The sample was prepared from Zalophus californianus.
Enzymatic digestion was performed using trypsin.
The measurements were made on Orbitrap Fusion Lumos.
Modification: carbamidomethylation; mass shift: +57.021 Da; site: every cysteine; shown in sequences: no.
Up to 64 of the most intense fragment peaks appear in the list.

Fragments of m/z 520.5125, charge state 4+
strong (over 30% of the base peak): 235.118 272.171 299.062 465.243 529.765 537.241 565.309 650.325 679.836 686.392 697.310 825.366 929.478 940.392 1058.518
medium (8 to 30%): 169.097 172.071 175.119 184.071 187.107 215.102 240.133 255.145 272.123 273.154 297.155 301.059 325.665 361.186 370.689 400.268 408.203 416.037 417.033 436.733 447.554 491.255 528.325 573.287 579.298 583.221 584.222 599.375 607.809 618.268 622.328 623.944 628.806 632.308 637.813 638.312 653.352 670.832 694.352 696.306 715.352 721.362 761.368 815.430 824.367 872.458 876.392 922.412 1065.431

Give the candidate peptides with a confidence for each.
1) HPSSQLAGSGVEGGEGTQKPR | very high, 99%

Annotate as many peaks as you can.
175.12: y1
235.12: b2
255.15: y2-NH3
272.17: y2
325.67: b6 2+
361.19: b7 2+
400.27: y3
436.73: y8 2+
465.24: y9 2+
528.33: y4
529.77: y10 2+
537.24: b5
579.30: y11 2+
607.81: y12 2+
622.33: a6
650.33: b6
670.83: y14-H2O 2+
679.84: y14 2+
686.39: y6
715.35: y15 2+
721.36: b7
815.43: y7
872.46: y8
929.48: y9
1058.52: y10
Likely also present: VDGALCM[Oxidation]EK, 2+, precursor 519.74. Ions: b2 215.10, b3 272.12, y4 583.22, y5 696.31, y7 824.37